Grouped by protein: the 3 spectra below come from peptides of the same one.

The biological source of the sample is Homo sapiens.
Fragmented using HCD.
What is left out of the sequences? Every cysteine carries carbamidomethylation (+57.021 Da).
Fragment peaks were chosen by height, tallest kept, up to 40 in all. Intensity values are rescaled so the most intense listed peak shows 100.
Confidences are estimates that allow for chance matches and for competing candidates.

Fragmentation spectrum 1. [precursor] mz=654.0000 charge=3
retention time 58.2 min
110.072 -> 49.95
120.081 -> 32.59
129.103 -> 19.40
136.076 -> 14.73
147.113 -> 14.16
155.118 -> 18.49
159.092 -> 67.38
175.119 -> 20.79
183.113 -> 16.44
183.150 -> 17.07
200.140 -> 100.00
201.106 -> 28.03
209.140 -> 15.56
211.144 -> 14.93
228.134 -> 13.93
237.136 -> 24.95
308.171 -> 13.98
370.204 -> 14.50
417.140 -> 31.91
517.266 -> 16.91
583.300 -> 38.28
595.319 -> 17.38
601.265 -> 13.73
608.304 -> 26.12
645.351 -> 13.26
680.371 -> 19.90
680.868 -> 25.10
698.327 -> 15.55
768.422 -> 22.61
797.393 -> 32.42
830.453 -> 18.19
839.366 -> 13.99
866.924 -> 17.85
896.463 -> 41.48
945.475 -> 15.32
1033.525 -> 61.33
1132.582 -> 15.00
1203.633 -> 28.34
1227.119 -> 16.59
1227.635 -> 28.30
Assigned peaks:
200.140	a2
159.092	W immonium
1033.525	y8
110.072	H immonium
896.463	y7
583.300	y4
120.081	F immonium
797.393	y6
417.140	int. DDW
1203.633	y10
237.136	int. VH
175.119	y1
866.924	y14++
517.266	y8++
209.140	int. VH-CO
698.327	y5
1132.582	y9
308.171	int. AVH
228.134	b2
Top hit: NIDDWIAVHVVDFFNR
Confidence in the match: 99%

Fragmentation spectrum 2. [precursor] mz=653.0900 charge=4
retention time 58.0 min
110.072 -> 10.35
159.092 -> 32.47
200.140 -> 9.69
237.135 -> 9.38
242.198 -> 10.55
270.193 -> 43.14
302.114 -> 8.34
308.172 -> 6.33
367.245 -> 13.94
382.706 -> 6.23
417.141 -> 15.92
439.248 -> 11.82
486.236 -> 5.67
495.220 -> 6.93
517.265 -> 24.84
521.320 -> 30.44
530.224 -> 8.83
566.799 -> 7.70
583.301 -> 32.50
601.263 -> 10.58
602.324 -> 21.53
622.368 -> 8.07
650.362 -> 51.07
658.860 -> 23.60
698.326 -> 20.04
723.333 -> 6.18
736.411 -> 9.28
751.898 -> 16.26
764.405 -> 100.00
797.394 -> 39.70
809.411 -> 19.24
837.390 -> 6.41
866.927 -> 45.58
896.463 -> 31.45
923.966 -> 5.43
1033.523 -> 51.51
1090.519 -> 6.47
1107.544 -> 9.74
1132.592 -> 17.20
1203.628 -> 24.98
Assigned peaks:
764.405	b7
1033.523	y8
650.362	b6
866.927	y14++
270.193	b2
797.394	y6
583.301	y4
159.092	W immonium
896.463	y7
521.320	b5
1203.628	y10
517.265	y8++
658.860	y11++
698.326	y5
809.411	y13++
1132.592	y9
751.898	y12++
417.141	int. DDW
367.245	b3
439.248	b8++
242.198	a2
110.072	H immonium
1107.544	b10
237.135	int. VH
736.411	a7
530.224	int. IDDW
302.114	int. DW
622.368	a6
566.799	y9++
495.220	int. PPGEN
1090.519	b10-NH3
308.172	int. AVH
382.706	b7++
486.236	int. DWIA
Top hit: RLPPGENIDDWIAVHVVDFFNR
Confidence in the match: 99%

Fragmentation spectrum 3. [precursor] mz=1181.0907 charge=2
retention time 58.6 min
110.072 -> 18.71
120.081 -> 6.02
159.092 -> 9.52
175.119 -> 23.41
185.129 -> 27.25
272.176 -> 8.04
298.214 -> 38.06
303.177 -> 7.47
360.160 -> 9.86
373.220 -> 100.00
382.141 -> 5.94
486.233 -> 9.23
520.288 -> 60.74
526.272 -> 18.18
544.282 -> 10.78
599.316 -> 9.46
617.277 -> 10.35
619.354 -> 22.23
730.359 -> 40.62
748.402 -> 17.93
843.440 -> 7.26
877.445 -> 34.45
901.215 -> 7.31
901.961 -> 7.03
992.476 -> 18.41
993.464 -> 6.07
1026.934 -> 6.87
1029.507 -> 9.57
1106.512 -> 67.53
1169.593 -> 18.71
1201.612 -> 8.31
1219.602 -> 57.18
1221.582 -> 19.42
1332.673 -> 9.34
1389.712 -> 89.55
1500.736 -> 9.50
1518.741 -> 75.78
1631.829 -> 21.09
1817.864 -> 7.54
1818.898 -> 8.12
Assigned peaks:
373.220	y3
1389.712	y12
1518.741	y13
1106.512	y9
520.288	y4
1219.602	y10
730.359	b6
298.214	b3
877.445	y7
185.129	b2
175.119	y1
619.354	y5
1631.829	y14
992.476	y8
526.272	b5-H2O
748.402	y6
544.282	b5
360.160	int. LMD
1029.507	b9
159.092	W immonium
1500.736	y13-H2O
1332.673	y11
486.233	int. WIEG
843.440	b7
120.081	F immonium
Top hit: ALLMDWIEGLINDEEVFPTR
Confidence in the match: 99%

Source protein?
MOB kinase activator 3C (MOB3C, Q70IA8).

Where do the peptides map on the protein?
RLPPGENIDDWIAVHVVDFFNR (49-70), NIDDWIAVHVVDFFNR (55-70), ALLMDWIEGLINDEEVFPTR (119-138).

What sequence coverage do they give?
42 of 216 residues; coverage 19%.